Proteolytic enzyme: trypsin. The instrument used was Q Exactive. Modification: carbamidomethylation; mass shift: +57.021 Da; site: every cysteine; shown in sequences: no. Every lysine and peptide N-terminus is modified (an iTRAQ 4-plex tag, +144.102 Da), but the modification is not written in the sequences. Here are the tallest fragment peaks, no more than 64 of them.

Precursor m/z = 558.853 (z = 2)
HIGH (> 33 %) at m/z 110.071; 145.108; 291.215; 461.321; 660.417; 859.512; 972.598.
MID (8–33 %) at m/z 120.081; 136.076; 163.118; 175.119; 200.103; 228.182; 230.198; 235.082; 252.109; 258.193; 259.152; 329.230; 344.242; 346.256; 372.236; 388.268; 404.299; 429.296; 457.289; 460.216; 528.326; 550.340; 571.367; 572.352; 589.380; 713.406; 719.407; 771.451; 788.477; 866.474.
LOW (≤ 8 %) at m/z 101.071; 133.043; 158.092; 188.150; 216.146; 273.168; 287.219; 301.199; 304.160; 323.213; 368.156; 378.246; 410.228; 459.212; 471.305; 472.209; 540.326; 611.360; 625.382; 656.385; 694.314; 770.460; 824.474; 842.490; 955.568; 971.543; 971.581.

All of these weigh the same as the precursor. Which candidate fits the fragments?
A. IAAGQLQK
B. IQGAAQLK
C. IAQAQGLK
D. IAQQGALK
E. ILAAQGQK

Option C, IAQAQGLK.

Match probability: 99%
Annotated peaks:
101.071 imm. Q
145.108 whole tag
200.103 internal AQ
230.198 a1
258.193 b1
291.215 y1
329.230 b2
404.299 y2
429.296 a3
457.289 b3
461.321 y3
528.326 b4
550.340 parent-NH3++
571.367 y4-H2O
572.352 y4-NH3
589.380 y4
656.385 b5
660.417 y5
713.406 b6
771.451 y6-NH3
788.477 y6
842.490 y7-NH3
859.512 y7